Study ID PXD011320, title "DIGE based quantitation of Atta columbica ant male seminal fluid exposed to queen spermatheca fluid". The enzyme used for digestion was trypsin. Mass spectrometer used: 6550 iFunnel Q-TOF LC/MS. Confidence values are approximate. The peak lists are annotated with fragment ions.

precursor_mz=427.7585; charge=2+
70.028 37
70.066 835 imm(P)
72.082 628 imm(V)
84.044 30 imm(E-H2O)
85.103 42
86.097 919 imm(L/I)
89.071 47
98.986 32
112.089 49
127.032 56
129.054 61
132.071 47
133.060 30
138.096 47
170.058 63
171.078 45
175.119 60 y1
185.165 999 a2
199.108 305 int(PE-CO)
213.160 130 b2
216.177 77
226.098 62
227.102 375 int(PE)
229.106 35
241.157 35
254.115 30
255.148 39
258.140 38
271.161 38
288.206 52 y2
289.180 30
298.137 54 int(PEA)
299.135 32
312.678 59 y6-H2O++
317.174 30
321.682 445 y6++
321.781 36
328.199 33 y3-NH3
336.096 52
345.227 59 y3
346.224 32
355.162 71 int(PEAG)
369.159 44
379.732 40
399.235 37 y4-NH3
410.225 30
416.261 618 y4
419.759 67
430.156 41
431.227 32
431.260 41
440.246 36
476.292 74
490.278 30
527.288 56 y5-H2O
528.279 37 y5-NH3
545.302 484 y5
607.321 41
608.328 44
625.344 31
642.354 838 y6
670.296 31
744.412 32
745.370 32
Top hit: VIPEAGLR (confidence 0.99)
Calculated mass: 853.5022 Da; Precursor mass error: +0.3 ppm; Explained intensity: 80%; Backbone bonds with an ion: 6 of 7; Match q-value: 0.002; Precursor neutral mass: 853.502 Da; Order taken from the database: V1-I2